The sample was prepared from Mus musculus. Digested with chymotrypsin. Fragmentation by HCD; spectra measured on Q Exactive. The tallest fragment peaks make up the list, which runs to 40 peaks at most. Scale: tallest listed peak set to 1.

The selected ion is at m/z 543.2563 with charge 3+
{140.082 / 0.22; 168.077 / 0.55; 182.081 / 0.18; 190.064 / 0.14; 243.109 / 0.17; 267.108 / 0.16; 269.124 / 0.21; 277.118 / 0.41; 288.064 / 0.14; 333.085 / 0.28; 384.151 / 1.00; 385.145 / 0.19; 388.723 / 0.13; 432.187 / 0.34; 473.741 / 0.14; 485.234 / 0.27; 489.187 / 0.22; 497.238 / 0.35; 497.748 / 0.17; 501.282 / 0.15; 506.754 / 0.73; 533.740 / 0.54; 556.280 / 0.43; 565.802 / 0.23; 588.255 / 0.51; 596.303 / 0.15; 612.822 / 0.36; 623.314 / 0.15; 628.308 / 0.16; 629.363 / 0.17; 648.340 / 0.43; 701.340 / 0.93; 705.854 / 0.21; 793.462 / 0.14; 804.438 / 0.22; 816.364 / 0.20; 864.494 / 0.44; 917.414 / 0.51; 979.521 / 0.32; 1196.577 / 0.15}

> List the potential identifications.
[Carbamidomethyl]-C[Carbamidomethyl]DALTRPEPVHEF
Posterior probability: 85%

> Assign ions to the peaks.
190.06 -> a1; 277.12 -> y2-H2O; 333.09 -> b2; 432.19 -> y3; 497.24 -> y8-NH3++; 556.28 -> y9++; 612.82 -> y10++; 628.31 -> y5; 648.34 -> y11++; 705.85 -> y12++; 1196.58 -> b10